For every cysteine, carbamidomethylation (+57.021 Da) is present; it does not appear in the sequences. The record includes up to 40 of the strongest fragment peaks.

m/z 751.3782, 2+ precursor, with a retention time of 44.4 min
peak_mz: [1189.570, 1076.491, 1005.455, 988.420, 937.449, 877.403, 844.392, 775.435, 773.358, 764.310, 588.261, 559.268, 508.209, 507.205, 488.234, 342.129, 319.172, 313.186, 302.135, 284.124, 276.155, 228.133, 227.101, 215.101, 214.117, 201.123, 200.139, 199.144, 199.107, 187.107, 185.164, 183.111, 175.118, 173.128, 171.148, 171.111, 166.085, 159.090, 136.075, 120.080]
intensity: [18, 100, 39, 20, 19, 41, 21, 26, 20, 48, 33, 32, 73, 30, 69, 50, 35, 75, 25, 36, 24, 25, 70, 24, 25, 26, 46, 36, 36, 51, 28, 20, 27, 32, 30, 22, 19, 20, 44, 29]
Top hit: VVNIAQLSQDDSGR (highly likely, 90%)
Mods: none; Calculated monoisotopic mass: 1500.7532 Da; Matched intensity: 32%; Bond coverage: 8 of 13; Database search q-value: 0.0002
Assigned peaks:
175.118 y1
319.172 y3
764.310 y7
877.403 y8
1005.455 y9
1076.491 y10
1189.570 y11
199.144 b2
313.186 b3
988.420 y9-NH3
171.148 a2

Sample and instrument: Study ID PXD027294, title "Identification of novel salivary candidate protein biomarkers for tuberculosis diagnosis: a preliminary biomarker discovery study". Taxon: Homo sapiens. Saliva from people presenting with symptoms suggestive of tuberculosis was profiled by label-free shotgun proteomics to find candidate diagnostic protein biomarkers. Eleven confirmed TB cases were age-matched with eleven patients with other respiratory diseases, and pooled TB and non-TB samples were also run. Sample details: material: saliva. Digest: trypsin. MS2 spectra: HCD, acquired on Q Exactive.